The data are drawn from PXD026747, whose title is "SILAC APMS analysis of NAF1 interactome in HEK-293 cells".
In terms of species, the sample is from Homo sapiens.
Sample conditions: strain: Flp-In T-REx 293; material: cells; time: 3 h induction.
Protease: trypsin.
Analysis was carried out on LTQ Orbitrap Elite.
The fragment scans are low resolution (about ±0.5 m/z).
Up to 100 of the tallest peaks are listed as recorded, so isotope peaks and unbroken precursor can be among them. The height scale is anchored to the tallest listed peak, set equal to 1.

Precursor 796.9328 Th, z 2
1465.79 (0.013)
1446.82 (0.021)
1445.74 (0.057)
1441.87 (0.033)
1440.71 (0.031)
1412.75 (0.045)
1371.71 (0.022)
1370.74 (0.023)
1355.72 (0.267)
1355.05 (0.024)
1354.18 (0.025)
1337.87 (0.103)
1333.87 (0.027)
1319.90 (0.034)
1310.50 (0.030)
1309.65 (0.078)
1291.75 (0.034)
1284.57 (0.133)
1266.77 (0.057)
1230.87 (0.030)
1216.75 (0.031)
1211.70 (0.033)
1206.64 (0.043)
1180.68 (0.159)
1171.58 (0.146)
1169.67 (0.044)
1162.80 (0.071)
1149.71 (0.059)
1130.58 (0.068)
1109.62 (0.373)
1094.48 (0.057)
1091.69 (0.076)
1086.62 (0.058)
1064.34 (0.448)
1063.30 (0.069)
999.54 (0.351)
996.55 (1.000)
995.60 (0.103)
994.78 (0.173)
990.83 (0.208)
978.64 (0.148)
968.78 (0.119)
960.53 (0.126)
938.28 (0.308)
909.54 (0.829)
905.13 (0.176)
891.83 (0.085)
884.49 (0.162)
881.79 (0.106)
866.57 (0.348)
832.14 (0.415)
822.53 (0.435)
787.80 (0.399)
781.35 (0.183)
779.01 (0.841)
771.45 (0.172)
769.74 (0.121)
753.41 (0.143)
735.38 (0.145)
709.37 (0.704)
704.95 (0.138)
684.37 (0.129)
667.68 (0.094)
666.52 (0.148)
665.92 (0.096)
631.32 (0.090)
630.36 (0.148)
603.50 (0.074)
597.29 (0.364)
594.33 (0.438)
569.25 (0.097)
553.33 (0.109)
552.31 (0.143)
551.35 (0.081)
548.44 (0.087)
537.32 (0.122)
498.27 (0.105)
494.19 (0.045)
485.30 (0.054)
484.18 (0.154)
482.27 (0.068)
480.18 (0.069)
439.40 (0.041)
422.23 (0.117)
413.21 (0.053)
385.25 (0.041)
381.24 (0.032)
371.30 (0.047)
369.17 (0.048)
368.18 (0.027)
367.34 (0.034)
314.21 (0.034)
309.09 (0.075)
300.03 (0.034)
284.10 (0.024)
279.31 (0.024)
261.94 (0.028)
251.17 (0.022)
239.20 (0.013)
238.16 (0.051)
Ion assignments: y(2) (238.16), y(3) (309.09), y(4) (422.23), y(5) (537.32), y(6) (594.33), y(7) (709.37), y(8) (822.53), y(9) (909.54), y(10) (996.55), y(11) (1109.62), y(12) (1180.68), y(13) (1309.65), y(14)^2+ (704.95), b(3) (284.10), b(4) (413.21), b(5) (484.18), b(6) (597.29), b(7) (684.37), b(8) (771.45), b(9) (884.49), b(10) (999.54), b(12) (1171.58), b(13) (1284.57), b(14) (1355.72), b(15) (1412.75), y(13)-18 (1291.75), b(7)-18 (666.52), b(8)-18 (753.41), b(9)-18 (866.57), b(13)-18 (1266.77), a(4) (385.25), p-18^2+ (787.80), b(5) M+1 (485.30), y(13) M+1 (1310.50)
Proposed sequence: LAVEALSSLDGDLAGR(+6)
Certainty: firm
Formula: C61[13C]6H115N19O25 | Explained intensity: 55% | Cleavages seen: 14 of 15 | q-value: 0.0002 | Species: Homo sapiens | Stretches of unproven order: L1-A2